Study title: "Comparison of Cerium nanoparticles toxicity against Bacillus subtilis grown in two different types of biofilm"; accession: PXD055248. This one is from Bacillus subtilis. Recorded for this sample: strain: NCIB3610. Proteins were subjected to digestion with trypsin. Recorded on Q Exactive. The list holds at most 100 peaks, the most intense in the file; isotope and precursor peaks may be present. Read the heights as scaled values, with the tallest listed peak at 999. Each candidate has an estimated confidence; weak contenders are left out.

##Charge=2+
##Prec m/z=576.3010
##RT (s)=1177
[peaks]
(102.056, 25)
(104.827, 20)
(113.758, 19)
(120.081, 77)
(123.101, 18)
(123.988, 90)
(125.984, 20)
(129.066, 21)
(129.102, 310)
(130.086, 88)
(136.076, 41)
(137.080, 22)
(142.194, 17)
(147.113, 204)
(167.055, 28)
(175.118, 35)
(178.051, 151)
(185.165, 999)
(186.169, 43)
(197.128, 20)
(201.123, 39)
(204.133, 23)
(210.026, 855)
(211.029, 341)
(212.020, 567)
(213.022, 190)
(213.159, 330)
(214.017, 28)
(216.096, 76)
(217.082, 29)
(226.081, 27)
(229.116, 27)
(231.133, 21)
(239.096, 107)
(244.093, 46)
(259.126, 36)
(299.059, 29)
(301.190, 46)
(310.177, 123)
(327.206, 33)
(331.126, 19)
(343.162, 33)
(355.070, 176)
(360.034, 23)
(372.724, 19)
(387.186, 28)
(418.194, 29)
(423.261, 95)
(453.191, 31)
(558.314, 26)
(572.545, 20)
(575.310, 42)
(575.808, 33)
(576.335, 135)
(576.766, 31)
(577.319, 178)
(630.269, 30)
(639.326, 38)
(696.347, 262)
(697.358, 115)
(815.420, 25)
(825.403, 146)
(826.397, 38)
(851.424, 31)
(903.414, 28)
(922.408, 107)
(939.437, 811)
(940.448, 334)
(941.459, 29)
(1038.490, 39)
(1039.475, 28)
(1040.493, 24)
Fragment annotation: 102.056 [immonium E] | 129.102 [y1-H2O] | 130.086 [y1-NH3] | 136.076 [immonium Y] | 147.113 [y1] | 185.165 [a2] | 186.169 [a2 isotope] | 213.159 [b2] | 216.096 [int. NE-CO] | 217.082 [int. SE] | 226.081 [int. NE-H2O] | 244.093 [int. NE] | 310.177 [y2] | 327.206 [b3] | 343.162 [int. VNE] | 387.186 [int. GSEL] | 423.261 [y3] | 639.326 [y5] | 696.347 [y6] | 825.403 [y7] | 922.408 [y8-NH3] | 939.437 [y8] | 940.448 [y8 isotope] | 941.459 [y8 2nd isotope] | 1038.490 [y9]
Call: LVNEGSELYK
Estimated probability: 99%
Elemental formula: C51H82N12O18; Calculated mass: 1150.5870 Da; Precursor error: +0.4 ppm; Explained intensity: 52%; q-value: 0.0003; Taxon: Bacillus subtilis; Neutral mass: 1150.587 Da; Order not shown by the fragments: S6-E7